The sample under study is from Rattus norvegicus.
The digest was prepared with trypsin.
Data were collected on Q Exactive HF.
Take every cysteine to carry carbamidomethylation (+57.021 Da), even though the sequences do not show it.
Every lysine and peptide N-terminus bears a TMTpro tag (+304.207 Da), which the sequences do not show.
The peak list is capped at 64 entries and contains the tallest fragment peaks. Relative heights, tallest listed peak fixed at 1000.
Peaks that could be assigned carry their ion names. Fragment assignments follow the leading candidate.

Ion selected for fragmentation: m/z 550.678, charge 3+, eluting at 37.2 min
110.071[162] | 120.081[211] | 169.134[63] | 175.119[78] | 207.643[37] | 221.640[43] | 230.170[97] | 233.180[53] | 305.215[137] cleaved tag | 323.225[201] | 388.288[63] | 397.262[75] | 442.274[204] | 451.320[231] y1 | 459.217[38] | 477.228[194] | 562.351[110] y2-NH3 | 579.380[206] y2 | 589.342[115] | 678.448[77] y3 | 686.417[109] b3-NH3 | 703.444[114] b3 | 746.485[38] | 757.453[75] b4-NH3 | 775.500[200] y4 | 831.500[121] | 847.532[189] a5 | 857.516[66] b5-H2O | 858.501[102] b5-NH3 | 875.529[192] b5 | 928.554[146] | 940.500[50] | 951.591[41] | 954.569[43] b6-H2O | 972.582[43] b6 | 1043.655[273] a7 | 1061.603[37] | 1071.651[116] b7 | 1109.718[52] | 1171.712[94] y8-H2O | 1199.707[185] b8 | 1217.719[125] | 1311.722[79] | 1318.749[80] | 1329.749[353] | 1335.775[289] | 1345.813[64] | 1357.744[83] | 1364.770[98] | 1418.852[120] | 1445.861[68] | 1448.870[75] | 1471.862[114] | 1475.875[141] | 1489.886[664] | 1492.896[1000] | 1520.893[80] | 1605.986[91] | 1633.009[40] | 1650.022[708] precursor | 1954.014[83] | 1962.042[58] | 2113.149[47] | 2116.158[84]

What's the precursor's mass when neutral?
1649.012 Da, i.e. (m/z − 1.00728) × 3.

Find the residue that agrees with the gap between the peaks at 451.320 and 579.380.
gap=128.060; residue=glutamine (Q); residue mass=128.059

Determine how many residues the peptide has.
It has 9 residues.

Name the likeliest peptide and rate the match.
1. RLEATPVQK (prob. 0.99)

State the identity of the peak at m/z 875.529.
The peak at m/z 875.529 comes from b5, that is, the first 5 residues (RLEAT), charge 1+.

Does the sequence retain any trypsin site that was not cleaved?
1, namely after R1.

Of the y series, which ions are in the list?
y1, y2, y3 and y4.

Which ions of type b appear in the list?
b3, b5, b6, b7 and b8.